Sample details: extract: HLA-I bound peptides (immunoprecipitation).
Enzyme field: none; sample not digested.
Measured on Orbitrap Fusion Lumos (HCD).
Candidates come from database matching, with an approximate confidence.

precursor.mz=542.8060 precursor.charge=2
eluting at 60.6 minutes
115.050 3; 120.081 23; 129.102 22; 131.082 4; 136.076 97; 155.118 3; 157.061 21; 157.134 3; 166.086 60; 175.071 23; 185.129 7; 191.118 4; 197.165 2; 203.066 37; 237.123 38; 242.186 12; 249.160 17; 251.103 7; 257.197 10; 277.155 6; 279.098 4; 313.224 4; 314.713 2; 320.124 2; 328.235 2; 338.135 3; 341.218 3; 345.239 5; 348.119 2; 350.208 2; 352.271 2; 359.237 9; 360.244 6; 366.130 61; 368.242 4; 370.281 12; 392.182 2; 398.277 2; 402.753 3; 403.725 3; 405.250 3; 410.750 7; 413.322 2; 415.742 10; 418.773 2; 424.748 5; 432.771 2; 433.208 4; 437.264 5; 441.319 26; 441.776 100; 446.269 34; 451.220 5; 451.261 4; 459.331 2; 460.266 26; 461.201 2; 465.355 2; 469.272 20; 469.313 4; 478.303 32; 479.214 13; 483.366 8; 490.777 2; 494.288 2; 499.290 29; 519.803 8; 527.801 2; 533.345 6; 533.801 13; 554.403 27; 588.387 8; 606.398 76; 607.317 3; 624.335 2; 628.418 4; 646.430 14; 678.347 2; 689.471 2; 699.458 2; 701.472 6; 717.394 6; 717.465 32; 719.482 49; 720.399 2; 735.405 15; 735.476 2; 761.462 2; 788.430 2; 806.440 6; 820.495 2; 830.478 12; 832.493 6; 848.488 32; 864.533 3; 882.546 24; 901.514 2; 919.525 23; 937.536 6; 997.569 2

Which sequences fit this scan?
KIKAYIDSF (very high, 98%)

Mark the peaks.
imm. F = 120.08 | imm. Y = 136.08 | y1 = 166.09 | b2 = 242.19 | internal IKA = 313.22 | b3-H2O = 352.27 | b6 2+ = 359.24 | b3 = 370.28 | internal YID = 392.18 | a4 = 413.32 | b4 = 441.32 | b8-H2O 2+ = 451.26 | b8 2+ = 460.27 | internal YIDS = 479.21 | p-H2O 2+ = 533.80 | a6 = 689.47 | b6-H2O = 699.46 | b6 = 717.47 | b7 = 832.49 | b8-H2O = 901.51 | b8 = 919.53

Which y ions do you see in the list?
y1.

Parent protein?
Aspartate--tRNA ligase, cytoplasmic (DARS1, P14868), residues 451 to 459.

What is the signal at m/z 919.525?
At m/z 919.525: b8, corresponding to the first 8 residues (KIKAYIDS), charge 1+.